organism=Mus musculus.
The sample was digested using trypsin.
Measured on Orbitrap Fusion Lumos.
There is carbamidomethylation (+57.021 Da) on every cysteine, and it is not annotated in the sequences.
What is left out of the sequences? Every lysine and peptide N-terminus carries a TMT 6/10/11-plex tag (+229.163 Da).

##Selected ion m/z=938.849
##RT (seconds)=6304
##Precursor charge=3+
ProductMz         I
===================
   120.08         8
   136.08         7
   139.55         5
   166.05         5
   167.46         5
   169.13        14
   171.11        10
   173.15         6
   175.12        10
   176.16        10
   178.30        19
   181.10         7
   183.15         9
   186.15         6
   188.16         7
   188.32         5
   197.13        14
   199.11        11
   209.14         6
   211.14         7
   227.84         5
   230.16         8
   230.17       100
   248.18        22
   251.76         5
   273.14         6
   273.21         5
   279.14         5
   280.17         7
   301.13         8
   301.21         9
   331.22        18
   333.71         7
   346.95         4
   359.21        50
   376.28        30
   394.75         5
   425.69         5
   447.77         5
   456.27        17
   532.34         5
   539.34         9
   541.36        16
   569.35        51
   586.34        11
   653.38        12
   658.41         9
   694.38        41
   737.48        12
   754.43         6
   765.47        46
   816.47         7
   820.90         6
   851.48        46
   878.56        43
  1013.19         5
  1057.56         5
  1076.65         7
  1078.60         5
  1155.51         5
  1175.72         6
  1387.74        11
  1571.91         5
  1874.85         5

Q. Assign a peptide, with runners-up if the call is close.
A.
  EPIPVLPTVHYNM[+15.9949]GGIPTNYK	very high, 99%

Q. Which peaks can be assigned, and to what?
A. [(376.28, "y1 +K"), (539.34, "y2 +Y"), (653.38, "y3 +N"), (754.43, "y4 +T"), (851.48, "y5 +P"), (359.21, "b1 +E"), (456.27, "b2 +P"), (569.35, "b3 +I"), (765.47, "b5 +PV"), (878.56, "b6 +L"), (1076.65, "b8 +PT"), (1175.72, "b9 +V"), (331.22, "a1"), (541.36, "a3"), (737.48, "a5"), (169.13, "int. PV-28"), (171.11, "int. GI"), (181.10, "int. PT-18"), (183.15, "int. PI-28"), (197.13, "int. PV"), (199.11, "int. PT"), (211.14, "int. PI"), (273.14, "int. HY-28"), (301.13, "int. HY"), (136.08, "Y immonium"), (230.17, "cleaved tag")]

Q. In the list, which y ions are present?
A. y1, y2, y3, y4 and y5.